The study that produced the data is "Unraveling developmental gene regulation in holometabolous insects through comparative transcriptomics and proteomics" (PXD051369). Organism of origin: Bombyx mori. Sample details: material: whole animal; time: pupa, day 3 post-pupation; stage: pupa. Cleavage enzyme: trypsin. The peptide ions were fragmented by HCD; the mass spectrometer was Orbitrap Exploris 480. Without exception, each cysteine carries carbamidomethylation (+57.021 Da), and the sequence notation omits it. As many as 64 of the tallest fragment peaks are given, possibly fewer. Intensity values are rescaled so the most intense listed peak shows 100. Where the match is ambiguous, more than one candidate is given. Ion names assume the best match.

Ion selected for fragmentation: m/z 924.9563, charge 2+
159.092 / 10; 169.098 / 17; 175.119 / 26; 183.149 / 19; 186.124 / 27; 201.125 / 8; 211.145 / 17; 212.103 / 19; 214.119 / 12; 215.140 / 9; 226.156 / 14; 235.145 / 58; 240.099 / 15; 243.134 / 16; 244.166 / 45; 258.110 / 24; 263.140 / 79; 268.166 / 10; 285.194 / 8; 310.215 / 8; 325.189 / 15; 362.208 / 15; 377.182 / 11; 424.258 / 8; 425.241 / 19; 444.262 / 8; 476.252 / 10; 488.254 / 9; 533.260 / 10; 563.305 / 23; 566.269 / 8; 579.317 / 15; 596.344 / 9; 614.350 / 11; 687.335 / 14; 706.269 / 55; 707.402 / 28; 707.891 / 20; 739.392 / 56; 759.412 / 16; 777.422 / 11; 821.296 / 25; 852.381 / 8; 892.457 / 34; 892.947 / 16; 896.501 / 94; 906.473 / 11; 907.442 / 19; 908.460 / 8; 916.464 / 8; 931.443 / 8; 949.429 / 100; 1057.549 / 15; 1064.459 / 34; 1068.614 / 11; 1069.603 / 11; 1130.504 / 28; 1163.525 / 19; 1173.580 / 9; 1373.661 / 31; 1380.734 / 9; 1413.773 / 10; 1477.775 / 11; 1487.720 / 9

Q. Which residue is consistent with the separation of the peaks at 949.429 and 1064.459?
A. Taking the difference yields 115.030, in agreement with aspartate (D), residue mass 115.027.

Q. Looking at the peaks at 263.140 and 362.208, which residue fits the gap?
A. It works out to 99.068, which fits valine (V) (residue mass 99.068).

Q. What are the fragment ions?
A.
y2 +PK: 244.166
y5 +SSD: 533.260
y8 +GFD: 852.381
y9 +P: 949.429
y10 +D: 1064.459
y11 +V: 1163.525
y13 +PL: 1373.661
y13^2: 687.335
b2 +VY: 263.140
b3 +V: 362.208
b4 +N: 476.252
y2-H2O: 226.156
a2: 235.145
int. PLV: 310.215
int. NPL: 325.189
int. YVN: 377.182
int. VNPL: 424.258
int. PLVD: 425.241
int. PLVDPG: 579.317

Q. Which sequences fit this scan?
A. {"VYVNPLVDPGFDSSDPK": "high, 99%"}

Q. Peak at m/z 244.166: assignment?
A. Peak at m/z 244.166, assigned y2: the last 2 residues (PK), charge 1+.

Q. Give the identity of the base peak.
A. m/z 949.429 is due to y9, that is, the last 9 residues (PGFDSSDPK), charge 1+.